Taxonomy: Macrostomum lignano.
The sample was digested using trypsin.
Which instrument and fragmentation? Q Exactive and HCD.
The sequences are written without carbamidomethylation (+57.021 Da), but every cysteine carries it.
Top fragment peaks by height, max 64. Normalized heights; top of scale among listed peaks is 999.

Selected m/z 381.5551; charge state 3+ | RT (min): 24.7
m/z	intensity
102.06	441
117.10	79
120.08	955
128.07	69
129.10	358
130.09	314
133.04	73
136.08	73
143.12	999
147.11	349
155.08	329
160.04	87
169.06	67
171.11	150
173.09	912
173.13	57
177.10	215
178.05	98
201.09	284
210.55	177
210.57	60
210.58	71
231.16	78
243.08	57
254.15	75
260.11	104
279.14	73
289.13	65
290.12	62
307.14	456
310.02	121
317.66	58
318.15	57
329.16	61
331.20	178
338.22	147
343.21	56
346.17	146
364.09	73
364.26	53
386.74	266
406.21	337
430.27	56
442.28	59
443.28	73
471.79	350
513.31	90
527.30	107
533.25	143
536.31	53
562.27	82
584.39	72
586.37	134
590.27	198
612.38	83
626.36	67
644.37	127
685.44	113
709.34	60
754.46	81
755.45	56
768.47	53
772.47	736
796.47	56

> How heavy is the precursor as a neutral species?
Take the m/z, subtract 1.00728, multiply what remains by 3, and you get 1141.643 Da.

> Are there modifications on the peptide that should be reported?
None to report.

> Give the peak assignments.
102.06 imm. E; 129.10 y1-H2O; 130.09 y1-NH3; 147.11 y1; 173.09 a2; 201.09 b2; 331.20 y3; 343.21 internal-SVR; 386.74 y7^2; 430.27 y4; 442.28 internal-SVRV; 443.28 y8^2; 471.79 y9^2; 527.30 y10-H2O^2; 536.31 y10^2; 586.37 y5; 685.44 y6; 754.46 y7-H2O; 755.45 y7-NH3; 772.47 y7

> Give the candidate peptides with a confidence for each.
AEGISVRVPSK
Confidence: 99%

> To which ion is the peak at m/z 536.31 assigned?
m/z 536.31 is labelled y10^2, which refers to the last 10 residues (EGISVRVPSK), charge 2+.

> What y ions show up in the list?
y1, y3, y4, y5, y6, y7, y8, y9 and y10.

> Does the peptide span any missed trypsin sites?
1 missed: after R7.